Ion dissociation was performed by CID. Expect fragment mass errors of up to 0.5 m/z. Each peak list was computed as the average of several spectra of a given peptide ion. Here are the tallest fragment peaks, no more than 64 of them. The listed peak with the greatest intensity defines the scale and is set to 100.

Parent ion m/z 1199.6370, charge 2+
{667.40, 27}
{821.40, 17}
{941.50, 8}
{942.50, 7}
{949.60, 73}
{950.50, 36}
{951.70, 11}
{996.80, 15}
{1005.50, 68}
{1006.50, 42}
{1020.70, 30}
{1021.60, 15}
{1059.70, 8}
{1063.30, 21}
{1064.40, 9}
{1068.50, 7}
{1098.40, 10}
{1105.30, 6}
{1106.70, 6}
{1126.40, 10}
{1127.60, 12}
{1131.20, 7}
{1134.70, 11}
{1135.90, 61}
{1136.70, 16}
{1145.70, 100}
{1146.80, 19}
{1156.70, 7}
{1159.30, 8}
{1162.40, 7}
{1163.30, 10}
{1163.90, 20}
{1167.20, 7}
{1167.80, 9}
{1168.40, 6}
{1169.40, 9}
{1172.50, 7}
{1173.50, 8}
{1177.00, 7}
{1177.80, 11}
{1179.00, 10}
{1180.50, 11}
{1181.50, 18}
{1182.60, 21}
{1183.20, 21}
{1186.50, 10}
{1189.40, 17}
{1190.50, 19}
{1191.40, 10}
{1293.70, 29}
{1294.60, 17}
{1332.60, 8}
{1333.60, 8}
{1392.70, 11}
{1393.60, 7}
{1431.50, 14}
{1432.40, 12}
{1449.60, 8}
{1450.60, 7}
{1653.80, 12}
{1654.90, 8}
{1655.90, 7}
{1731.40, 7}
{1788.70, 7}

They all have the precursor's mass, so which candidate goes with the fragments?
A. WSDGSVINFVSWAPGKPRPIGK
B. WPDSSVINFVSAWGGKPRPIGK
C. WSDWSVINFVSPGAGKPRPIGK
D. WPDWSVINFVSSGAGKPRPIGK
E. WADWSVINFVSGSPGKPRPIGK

Answer: A
Ion matches (b and y): 15 for A, 6 for B, 8 for C, 6 for D and 9 for E.

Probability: 0.99
Interpreted peaks:
667.40: y(6)
949.60: y(9)
950.50: y(9) M+1
1005.50: y(19)++
1020.70: y(10)
1021.60: y(10) M+1
1063.30: y(20)++
1106.70: y(21)++
1190.50: p-H2O++
1293.70: y(12)
1294.60: y(12) M+1
1392.70: y(13)
1393.60: y(13) M+1
1449.60: b(13)
1450.60: b(13) M+1
1653.80: y(15)
1654.90: y(15) M+1